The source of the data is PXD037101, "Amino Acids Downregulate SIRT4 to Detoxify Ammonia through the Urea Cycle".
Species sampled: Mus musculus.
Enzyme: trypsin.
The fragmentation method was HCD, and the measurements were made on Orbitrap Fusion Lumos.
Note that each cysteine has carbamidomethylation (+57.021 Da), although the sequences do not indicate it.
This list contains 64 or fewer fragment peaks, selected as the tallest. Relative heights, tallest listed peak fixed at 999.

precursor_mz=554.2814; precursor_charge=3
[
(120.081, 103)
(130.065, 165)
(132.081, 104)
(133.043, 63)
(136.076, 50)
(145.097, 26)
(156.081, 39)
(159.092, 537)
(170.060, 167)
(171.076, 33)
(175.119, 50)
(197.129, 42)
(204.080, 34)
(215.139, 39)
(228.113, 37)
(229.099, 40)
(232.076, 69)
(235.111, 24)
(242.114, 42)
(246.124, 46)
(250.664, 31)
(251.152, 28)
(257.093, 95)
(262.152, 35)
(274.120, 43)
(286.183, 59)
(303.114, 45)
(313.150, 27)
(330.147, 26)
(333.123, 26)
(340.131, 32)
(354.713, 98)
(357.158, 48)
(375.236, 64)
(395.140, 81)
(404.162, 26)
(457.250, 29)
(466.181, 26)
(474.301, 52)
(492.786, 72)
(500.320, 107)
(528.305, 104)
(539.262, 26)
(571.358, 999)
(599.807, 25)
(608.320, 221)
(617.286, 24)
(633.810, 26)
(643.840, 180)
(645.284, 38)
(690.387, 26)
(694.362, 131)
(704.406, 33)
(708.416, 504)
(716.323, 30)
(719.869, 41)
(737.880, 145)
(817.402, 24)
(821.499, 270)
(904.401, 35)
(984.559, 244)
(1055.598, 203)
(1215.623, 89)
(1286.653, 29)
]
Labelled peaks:
175.119  y1 +R
262.152  y2 +S
375.236  y3 +L
474.301  y4 +V
571.358  y5 +P
286.183  y5(2+)
708.416  y6 +H
354.713  y6(2+)
821.499  y7 +L
984.559  y8 +Y
492.786  y8(2+)
1055.598  y9 +A
528.305  y9(2+)
1215.623  y10 +C
608.320  y10(2+)
643.840  y11(2+) +A
694.362  y12(2+) +T
737.880  y13(2+) +S
274.120  b2 +WS
599.807  y10-NH3(2+)
357.158  b3-H2O
246.124  a2
197.129  PV internal
204.080  AC-CO internal
232.076  AC internal
251.152  LH internal
303.114  ACA internal
333.123  TAC internal
395.140  CAY internal
404.162  TACA internal
133.043  imm(C(cam))
136.076  imm(Y)
159.092  imm(W)
Peptide call: WSTACAYLHPVLSR (confidence 99%)
Modifications: only the fixed ones; Formula: C75H113N21O20S; Calculated monoisotopic mass: 1659.8191 Da; Precursor error: +1.9 ppm; Explained intensity: 75%; Bond coverage: 13 of 13; Source protein: Choline dehydrogenase, mitochondrial (Chdh, Q8BJ64); Species: Mus musculus; Neutral mass: 1659.822 Da; Order taken from the database: none